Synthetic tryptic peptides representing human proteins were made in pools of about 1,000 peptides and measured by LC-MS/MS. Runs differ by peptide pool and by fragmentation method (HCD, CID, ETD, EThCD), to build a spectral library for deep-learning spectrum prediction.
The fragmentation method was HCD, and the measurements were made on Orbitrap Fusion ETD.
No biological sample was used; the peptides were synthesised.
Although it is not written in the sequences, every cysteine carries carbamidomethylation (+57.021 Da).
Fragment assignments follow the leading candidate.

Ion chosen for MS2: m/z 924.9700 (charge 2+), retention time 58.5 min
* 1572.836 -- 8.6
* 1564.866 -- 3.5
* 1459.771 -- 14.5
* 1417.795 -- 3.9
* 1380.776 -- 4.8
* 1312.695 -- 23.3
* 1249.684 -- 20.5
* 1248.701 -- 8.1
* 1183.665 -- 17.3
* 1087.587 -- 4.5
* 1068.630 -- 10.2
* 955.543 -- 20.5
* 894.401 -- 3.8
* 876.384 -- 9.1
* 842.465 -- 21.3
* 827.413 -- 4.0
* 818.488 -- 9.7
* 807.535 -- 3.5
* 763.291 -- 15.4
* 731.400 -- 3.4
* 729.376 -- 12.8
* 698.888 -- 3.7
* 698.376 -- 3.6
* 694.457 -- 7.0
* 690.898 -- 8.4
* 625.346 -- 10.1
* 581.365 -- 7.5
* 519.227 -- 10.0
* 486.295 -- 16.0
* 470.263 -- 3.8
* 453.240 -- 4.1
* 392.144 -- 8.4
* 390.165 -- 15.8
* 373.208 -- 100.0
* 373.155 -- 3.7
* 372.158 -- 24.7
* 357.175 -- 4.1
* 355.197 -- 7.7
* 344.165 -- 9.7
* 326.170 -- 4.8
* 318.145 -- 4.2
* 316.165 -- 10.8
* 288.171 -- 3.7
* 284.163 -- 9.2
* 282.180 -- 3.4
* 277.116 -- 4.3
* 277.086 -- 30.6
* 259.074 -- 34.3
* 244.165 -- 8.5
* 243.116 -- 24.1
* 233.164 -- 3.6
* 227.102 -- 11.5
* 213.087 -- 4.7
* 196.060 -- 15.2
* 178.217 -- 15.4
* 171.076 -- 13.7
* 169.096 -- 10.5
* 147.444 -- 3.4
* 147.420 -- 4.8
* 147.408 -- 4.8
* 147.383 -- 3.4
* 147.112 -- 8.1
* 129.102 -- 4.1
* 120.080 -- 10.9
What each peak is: 147.11 [y1], 373.21 [y3], 486.30 [y4], 729.38 [y6], 842.47 [y7], 955.54 [y8], 1068.63 [y9], 1183.67 [y10], 1312.70 [y11], 1459.77 [y12], 1572.84 [y13], 277.09 [b2], 390.17 [b3], 894.40 [b7], 129.10 [y1-H2O], 355.20 [y3-H2O], 213.09 [b2-CH4SO], 259.07 [b2-H2O], 326.17 [b3-CH4SO], 372.16 [b3-H2O], 519.23 [b4-H2O], 763.29 [b6-H2O], 876.38 [b7-H2O], 227.10 [PE internal], 277.12 [FE internal], 357.18 [LNE internal], 392.14 [FED internal], 470.26 [LLNE internal], 120.08 [Imm-F], 373.16 [b3-H2O 13C]
Rank 1: EM(+15.99)LFEDLLLNEIPEK
Confidence: confident
Modifications: oxidation on M2; Chemical formula: C83H133N17O28S; Error: +1.5 ppm; Share of listed intensity explained: 64%; Bonds covered: 11 of 14; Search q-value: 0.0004; Neutral mass: 1847.925 Da